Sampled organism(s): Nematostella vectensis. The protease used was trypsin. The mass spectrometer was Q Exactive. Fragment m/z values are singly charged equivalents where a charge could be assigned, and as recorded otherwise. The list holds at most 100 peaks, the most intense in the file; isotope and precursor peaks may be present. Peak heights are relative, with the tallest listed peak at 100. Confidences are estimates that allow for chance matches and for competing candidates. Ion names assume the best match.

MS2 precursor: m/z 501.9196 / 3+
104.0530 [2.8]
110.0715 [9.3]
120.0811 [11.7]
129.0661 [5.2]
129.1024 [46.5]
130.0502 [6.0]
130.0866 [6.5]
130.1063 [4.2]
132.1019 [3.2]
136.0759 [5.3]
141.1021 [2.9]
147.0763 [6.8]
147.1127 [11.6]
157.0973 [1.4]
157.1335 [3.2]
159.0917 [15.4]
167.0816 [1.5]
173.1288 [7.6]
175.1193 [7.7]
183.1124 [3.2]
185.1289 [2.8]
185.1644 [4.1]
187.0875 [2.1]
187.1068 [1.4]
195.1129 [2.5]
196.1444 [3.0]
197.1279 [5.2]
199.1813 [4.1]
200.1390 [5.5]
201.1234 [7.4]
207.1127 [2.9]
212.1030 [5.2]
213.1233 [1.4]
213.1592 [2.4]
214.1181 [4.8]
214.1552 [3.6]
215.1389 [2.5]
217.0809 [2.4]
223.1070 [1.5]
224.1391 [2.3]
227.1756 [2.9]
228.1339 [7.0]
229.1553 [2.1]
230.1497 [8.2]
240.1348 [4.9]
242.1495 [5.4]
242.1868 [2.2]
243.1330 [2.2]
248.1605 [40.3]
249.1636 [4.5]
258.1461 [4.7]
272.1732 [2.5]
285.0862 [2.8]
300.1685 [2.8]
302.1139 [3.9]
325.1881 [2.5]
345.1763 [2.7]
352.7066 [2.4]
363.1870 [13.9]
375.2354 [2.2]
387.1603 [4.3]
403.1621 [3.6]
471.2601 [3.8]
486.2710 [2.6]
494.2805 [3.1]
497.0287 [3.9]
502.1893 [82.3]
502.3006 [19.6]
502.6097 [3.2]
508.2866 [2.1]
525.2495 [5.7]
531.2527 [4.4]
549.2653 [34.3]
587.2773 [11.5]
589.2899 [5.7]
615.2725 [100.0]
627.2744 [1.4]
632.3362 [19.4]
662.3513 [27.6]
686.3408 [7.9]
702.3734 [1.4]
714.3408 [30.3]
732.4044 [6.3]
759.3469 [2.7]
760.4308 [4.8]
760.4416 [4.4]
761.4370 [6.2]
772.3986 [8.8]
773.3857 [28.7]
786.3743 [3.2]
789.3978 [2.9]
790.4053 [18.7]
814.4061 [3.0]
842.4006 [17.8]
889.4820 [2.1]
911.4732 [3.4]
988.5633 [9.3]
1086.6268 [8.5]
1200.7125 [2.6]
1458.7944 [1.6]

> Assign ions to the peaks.
147.1127	y1
248.1605	y2
363.1870	y3
549.2653	y4
662.3513	y5
790.4053	y6
889.4820	y7
387.1603	b3
615.2725	b5
714.3408	b6
842.4006	b7
129.1024	y1-H2O
130.0866	y1-NH3
230.1497	y2-H2O
345.1763	y3-H2O
531.2527	y4-H2O
772.3986	y6-H2O
773.3857	y6-NH3
686.3408	y11-NH3^2+
587.2773	a5
814.4061	a7
185.1644	int IV-CO
200.1390	int VQ-CO
213.1592	int IV
214.1552	int QI-CO
217.0809	int DT
228.1339	int VQ
242.1495	int QI
272.1732	int IW-CO
300.1685	int IW
302.1139	int WD
403.1621	int WDT
159.0917	W immonium
130.1063	y1-H2O M+1
249.1636	y2 M+1

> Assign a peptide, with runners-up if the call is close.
{"DRDDIVQIWDTK": "99%"}

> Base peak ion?
At m/z 615.2725 the ion is b5, which denotes the first 5 residues (DRDDI), charge 1+.

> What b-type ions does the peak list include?
b3, b5, b6 and b7.